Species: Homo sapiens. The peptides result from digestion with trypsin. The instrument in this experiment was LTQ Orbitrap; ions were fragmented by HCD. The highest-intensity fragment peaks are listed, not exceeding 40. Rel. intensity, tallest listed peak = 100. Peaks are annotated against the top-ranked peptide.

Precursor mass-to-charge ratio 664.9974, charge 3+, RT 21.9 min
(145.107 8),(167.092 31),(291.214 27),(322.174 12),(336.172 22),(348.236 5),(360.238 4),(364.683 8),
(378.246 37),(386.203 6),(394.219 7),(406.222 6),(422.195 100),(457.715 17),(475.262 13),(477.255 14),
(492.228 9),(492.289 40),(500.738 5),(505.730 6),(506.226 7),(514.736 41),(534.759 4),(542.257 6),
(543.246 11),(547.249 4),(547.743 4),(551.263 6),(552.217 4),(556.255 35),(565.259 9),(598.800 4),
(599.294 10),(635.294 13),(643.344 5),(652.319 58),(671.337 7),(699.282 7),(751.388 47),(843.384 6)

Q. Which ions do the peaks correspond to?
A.
291.214 → y(1)
336.172 → b(4)²⁺
360.238 → y(2)-H2O
364.683 → b(5)²⁺
378.246 → y(2)
406.222 → b(2)
422.195 → b(6)²⁺
457.715 → b(7)²⁺
475.262 → y(3)-NH3
477.255 → b(3)
492.289 → y(3)
505.730 → b(8)-H2O²⁺
506.226 → b(8)-NH3²⁺
514.736 → b(8)²⁺
556.255 → b(9)-H2O²⁺
565.259 → b(9)²⁺
635.294 → y(4)-NH3
643.344 → a(4)
652.319 → y(4)
671.337 → b(4)
751.388 → y(5)
843.384 → b(6)

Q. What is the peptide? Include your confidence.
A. (itraq4)-FNAH(cam)GDANTIVC(cam)NSK(itraq4)
Posterior probability: 90%